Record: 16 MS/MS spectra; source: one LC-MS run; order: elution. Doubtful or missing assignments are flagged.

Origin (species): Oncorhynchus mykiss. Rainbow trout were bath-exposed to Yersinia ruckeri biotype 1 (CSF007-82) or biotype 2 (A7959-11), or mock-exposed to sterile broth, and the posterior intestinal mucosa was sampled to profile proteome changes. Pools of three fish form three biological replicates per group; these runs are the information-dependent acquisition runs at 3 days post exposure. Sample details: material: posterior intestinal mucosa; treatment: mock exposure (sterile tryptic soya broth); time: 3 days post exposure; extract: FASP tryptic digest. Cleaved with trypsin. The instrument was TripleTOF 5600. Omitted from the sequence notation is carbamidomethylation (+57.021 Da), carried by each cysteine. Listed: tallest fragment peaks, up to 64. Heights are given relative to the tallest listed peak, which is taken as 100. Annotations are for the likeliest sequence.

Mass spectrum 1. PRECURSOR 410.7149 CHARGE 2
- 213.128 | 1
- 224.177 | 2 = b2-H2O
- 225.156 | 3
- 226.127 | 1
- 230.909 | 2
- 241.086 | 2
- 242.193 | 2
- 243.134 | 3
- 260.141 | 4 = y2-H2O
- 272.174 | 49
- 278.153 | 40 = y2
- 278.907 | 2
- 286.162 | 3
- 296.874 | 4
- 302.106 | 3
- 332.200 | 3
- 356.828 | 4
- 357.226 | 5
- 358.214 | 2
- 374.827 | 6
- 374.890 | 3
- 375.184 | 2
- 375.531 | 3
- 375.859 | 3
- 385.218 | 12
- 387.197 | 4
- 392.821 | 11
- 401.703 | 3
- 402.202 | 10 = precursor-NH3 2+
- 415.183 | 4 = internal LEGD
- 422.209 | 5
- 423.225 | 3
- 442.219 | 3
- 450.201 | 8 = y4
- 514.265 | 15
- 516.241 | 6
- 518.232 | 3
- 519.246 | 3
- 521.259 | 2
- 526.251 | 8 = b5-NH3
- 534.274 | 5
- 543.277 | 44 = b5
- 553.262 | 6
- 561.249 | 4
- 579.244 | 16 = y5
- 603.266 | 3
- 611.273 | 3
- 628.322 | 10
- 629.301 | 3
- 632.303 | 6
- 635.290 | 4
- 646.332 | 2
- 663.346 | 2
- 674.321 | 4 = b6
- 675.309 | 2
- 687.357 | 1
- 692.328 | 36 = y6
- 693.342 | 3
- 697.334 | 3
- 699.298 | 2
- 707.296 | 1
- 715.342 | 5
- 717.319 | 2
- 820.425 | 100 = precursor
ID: KLEGDMK
P(correct): 0.85
Also possible: other [0.15]
Chemical formula: C34H61N9O12S | Bonds covered: 5 of 6

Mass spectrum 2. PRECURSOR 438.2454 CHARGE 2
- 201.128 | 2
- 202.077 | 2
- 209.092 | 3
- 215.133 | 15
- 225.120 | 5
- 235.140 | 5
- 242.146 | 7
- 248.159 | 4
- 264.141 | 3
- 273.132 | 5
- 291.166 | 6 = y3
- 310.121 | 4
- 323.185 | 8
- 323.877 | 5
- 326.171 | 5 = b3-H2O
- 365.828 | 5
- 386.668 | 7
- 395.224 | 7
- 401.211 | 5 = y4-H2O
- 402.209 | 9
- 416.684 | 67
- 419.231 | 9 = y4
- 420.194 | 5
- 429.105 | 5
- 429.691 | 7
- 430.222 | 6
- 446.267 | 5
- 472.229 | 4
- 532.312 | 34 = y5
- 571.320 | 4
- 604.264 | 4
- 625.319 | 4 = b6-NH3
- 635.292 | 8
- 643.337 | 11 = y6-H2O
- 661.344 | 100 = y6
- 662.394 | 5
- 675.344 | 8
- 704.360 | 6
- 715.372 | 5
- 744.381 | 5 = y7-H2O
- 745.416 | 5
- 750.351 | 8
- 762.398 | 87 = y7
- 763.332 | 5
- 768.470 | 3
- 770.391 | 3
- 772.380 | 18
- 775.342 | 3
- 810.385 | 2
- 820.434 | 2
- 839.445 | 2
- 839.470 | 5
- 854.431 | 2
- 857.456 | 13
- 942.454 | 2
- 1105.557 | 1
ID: LTELQGSK
P(correct): 0.98
Chemical formula: C37H66N10O14 | Bonds covered: 5 of 7

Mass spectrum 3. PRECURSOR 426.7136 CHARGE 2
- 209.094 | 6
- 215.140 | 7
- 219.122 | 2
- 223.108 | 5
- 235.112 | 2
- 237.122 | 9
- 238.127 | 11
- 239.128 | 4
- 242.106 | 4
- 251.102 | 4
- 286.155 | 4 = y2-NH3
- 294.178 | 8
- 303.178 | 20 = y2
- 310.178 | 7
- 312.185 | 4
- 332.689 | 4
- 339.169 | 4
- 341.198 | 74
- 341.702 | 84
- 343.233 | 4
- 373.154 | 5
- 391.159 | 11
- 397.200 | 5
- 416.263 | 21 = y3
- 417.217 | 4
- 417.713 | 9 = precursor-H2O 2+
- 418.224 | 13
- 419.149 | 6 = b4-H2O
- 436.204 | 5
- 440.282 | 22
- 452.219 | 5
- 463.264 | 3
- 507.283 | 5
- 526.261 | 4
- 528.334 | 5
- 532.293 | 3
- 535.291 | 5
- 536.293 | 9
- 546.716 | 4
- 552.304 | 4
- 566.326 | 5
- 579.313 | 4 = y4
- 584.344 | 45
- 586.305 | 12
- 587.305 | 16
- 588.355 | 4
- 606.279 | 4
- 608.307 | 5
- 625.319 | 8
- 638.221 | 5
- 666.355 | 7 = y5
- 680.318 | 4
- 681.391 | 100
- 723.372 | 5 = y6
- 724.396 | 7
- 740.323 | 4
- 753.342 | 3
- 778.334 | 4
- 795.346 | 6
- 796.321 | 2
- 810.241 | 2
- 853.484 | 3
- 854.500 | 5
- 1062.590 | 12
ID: EGSYIQR
P(correct): 0.85
Also possible: other [0.15]
Chemical formula: C36H57N11O13 | Bonds covered: 5 of 6

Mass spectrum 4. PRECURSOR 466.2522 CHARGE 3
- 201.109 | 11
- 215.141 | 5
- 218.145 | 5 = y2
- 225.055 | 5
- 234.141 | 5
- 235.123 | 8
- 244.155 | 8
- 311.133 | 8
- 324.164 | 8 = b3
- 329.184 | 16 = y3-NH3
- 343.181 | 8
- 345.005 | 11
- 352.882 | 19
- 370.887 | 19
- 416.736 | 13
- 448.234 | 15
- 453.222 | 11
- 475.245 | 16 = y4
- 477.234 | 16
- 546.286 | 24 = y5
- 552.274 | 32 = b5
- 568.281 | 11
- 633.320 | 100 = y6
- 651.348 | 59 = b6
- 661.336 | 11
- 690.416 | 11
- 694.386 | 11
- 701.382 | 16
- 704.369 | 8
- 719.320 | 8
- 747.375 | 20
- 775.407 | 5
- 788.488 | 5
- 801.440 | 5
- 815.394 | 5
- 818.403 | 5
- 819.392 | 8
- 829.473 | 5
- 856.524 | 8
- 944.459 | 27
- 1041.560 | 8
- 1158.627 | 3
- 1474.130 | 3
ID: VSHIDVISAEQAK
P(correct): 0.99
Chemical formula: C60H101N17O21 | Bonds covered: 7 of 12

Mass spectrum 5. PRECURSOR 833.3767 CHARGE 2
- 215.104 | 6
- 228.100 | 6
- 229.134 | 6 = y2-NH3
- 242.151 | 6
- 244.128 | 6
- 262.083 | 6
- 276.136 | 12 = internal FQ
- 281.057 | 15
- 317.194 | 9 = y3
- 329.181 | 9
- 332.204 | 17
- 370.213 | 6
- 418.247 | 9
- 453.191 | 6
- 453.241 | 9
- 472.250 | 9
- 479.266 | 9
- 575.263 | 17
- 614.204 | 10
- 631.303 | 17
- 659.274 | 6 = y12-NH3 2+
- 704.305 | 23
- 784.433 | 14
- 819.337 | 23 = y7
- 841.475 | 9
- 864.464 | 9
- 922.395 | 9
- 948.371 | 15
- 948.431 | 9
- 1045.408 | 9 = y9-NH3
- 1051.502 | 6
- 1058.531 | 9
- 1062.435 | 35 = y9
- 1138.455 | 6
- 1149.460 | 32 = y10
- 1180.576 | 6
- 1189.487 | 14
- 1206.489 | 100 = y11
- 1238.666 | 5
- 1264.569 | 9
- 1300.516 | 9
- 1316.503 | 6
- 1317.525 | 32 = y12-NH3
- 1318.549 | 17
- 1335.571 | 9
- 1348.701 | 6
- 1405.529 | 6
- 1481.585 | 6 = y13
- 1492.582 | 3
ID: LAFQGSNEDEEEAAR
P(correct): 0.90
Chemical formula: C68H104N20O29 | Bonds covered: 6 of 14

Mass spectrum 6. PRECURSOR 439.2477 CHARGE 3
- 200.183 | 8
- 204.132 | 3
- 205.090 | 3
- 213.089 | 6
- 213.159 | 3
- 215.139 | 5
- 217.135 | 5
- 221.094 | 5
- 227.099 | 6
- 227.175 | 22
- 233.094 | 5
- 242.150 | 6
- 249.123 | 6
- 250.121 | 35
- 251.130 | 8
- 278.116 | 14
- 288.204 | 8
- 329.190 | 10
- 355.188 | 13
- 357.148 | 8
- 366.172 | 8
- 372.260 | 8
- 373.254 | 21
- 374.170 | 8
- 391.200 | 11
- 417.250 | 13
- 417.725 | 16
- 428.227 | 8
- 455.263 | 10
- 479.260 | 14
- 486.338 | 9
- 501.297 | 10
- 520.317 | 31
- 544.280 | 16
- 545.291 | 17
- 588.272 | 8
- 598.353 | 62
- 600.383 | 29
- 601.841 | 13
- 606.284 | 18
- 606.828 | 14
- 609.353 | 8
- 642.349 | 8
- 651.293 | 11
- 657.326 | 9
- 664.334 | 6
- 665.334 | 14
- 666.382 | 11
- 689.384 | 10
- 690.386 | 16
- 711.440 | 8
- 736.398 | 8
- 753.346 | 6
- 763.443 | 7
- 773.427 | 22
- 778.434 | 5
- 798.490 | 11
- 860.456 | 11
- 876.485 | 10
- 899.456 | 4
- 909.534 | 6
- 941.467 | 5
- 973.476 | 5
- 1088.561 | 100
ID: not identified

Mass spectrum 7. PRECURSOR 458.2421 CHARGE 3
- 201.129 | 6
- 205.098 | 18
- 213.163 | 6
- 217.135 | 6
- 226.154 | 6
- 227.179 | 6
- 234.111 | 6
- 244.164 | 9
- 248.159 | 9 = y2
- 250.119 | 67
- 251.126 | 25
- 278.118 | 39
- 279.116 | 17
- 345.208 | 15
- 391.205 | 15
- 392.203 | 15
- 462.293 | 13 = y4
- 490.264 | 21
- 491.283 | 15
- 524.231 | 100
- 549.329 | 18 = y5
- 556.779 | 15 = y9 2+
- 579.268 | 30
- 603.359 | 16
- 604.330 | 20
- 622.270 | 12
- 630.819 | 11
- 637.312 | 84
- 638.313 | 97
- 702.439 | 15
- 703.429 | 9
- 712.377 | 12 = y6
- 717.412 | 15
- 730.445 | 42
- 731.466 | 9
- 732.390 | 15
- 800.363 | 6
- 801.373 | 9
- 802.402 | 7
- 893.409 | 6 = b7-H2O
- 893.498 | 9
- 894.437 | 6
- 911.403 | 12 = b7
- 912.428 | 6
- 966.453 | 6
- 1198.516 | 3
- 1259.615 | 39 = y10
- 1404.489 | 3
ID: IFREDYSITTK
P(correct): 0.90
Chemical formula: C62H97N15O20 | Bonds covered: 6 of 10

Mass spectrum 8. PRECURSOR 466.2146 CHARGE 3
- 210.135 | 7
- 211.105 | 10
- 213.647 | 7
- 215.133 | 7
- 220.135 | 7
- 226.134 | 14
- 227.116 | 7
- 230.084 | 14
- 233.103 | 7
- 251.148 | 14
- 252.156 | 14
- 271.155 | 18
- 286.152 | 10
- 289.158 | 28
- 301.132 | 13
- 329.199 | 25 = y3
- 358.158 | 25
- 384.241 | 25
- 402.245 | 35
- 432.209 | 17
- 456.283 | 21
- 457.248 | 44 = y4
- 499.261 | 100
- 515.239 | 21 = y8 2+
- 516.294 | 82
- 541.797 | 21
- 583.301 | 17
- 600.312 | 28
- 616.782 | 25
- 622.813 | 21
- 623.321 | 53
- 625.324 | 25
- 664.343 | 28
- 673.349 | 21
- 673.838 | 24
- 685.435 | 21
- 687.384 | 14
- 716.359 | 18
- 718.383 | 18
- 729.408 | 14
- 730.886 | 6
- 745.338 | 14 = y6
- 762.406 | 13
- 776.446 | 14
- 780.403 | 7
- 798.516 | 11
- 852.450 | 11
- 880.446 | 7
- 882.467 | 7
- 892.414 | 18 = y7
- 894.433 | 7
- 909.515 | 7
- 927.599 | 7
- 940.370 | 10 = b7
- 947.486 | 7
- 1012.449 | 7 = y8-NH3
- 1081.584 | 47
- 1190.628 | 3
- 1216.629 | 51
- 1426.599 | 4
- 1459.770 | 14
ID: FGYHFCQQGPR
P(correct): 0.90
Chemical formula: C63H85N19O16S | Bonds covered: 5 of 10

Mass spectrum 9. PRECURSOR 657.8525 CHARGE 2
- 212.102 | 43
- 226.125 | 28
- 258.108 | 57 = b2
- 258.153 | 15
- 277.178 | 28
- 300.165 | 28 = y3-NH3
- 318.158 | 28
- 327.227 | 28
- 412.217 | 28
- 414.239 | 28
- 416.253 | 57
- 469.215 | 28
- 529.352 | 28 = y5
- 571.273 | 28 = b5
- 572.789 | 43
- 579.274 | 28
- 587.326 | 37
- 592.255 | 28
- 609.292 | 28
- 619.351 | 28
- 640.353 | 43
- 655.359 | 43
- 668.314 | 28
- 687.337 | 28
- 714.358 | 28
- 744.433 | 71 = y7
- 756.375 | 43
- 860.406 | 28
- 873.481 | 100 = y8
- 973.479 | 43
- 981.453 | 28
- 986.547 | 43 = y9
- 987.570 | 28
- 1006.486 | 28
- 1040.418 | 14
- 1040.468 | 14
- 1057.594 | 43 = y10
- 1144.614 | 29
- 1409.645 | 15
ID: EQALESQLVAAR
P(correct): 0.90
Chemical formula: C55H95N17O20 | Bonds covered: 5 of 11

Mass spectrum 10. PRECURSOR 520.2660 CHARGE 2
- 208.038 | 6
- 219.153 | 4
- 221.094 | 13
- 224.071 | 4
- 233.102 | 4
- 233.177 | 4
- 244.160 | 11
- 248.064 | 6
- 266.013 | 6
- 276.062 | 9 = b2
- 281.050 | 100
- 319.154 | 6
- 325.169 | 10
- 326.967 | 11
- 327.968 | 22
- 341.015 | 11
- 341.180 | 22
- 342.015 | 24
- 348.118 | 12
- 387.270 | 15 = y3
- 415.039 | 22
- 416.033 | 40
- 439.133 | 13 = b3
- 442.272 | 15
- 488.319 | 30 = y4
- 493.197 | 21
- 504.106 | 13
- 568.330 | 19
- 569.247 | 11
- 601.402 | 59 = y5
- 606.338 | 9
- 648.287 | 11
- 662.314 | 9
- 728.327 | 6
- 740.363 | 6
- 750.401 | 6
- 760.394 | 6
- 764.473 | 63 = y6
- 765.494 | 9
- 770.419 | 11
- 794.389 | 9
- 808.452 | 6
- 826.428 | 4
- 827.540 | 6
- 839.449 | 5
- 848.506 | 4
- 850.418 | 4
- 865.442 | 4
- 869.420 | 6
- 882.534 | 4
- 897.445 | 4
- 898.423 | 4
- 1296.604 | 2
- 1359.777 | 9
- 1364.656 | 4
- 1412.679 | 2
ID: DCYITLVR
P(correct): 0.95
Chemical formula: C45H74N12O14S | Bonds covered: 4 of 7

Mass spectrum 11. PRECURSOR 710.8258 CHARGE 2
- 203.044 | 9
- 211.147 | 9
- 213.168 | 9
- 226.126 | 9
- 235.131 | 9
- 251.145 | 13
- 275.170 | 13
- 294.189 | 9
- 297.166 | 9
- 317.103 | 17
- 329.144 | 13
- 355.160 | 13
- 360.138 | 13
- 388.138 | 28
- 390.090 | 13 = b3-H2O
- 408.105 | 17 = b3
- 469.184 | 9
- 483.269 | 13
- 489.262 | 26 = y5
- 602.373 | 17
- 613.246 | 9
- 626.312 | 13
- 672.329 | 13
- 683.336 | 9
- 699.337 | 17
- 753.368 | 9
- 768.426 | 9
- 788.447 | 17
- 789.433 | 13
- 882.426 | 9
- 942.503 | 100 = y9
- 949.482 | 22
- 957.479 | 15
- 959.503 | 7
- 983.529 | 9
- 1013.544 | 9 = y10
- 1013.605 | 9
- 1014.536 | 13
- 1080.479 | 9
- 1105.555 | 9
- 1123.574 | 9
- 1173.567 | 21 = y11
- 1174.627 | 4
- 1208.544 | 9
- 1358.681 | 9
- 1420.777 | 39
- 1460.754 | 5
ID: CSCAPGWIGDGIK
P(correct): 0.90
Chemical formula: C60H93N17O19S2 | Bonds covered: 4 of 12

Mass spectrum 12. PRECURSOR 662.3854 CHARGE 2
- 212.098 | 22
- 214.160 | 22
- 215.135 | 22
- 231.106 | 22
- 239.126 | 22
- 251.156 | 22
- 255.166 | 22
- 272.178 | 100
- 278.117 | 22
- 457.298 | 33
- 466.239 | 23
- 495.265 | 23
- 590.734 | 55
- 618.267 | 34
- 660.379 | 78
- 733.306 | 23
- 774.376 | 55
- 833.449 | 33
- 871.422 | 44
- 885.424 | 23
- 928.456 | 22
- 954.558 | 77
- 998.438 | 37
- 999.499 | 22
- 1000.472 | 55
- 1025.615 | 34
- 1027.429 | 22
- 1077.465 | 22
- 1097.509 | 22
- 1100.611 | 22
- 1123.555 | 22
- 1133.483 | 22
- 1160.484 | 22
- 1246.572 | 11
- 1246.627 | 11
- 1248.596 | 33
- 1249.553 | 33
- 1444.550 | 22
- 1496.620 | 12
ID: no reliable match

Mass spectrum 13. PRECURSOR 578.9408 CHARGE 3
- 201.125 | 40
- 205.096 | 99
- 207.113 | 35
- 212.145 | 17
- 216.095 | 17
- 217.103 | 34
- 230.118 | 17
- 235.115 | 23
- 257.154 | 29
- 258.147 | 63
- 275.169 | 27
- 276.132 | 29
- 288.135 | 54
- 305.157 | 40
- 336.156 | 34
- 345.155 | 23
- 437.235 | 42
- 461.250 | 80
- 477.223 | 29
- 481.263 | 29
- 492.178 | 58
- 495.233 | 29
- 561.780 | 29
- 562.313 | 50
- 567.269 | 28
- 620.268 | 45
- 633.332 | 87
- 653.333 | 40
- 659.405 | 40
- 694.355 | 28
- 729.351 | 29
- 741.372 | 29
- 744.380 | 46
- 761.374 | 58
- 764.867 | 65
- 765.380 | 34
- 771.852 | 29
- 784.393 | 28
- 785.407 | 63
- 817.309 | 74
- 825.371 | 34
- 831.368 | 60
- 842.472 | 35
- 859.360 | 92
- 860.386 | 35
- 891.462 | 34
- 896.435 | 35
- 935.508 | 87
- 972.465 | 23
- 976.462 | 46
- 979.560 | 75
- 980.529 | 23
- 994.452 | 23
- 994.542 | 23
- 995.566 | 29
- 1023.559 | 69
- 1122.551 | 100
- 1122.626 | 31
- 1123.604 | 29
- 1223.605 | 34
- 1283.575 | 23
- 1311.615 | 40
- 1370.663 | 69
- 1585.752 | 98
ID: unknown

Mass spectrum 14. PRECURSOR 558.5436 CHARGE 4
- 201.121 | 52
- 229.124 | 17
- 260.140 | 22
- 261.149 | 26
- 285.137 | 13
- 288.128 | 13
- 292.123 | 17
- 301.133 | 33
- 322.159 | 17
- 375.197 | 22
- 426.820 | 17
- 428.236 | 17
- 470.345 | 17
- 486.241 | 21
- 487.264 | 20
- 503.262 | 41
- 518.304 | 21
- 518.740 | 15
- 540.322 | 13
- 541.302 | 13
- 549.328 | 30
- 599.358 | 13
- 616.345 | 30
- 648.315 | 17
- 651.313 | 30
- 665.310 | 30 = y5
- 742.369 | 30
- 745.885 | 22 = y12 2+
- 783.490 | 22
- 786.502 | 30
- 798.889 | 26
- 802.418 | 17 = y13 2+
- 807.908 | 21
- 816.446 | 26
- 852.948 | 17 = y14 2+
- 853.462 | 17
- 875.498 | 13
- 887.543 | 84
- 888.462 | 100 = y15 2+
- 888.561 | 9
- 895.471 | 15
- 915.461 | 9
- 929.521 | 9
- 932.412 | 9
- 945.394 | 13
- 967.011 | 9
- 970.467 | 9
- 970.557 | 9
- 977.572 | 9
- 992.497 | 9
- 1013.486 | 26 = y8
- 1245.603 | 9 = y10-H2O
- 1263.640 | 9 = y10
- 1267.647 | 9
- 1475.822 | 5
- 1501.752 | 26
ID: LADGVATLVQHLGYKPEEYK
P(correct): 0.90
Chemical formula: C102H159N25O31 | Bonds covered: 7 of 19

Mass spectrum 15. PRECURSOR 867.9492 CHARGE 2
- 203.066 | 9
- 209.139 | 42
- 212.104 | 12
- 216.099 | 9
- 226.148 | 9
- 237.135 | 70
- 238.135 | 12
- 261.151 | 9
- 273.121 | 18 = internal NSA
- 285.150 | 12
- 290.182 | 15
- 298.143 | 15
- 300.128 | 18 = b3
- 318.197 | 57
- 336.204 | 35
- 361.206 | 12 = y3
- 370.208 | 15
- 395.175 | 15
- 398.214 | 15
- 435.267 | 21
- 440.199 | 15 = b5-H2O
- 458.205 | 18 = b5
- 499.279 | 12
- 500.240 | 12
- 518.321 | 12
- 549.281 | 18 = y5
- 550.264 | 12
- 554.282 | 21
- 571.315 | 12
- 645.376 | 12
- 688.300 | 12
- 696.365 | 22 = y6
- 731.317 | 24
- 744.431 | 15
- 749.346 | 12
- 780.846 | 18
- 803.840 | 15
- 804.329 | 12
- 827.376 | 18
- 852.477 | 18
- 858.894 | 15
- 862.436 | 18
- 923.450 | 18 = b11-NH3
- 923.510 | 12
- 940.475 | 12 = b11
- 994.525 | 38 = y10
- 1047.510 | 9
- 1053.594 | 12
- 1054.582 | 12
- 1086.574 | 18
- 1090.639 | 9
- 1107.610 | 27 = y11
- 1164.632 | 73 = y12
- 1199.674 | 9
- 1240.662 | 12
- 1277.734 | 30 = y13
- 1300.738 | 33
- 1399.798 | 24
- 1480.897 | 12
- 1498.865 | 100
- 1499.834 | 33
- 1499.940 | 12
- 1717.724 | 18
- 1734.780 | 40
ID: ANNSALGLAAGVFTSDVK
P(correct): 0.99
Chemical formula: C75H123N21O26 | Bonds covered: 9 of 17

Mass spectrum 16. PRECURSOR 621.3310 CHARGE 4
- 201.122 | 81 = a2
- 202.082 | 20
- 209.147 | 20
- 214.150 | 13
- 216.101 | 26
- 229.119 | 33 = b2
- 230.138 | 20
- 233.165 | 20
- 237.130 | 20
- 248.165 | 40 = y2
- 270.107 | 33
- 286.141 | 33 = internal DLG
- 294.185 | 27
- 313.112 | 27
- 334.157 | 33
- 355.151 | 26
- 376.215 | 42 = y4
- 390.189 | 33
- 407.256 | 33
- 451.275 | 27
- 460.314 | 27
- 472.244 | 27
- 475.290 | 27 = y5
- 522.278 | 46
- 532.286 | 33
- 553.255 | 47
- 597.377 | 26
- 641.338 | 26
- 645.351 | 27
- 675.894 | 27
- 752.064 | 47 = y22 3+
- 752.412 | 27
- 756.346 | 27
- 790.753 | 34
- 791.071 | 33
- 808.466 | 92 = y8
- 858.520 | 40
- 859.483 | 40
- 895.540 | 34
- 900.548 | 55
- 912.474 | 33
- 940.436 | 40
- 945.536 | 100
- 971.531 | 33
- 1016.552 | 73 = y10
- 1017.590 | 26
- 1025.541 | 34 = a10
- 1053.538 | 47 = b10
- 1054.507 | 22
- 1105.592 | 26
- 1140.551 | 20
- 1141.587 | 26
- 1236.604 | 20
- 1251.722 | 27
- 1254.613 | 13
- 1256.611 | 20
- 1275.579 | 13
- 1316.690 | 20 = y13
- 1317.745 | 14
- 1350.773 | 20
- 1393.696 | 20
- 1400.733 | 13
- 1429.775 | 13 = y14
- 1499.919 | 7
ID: IDLGVHVDGFISNVAHSFVVGATK
P(correct): 0.90
Chemical formula: C113H176N30O33 | Bonds covered: 8 of 23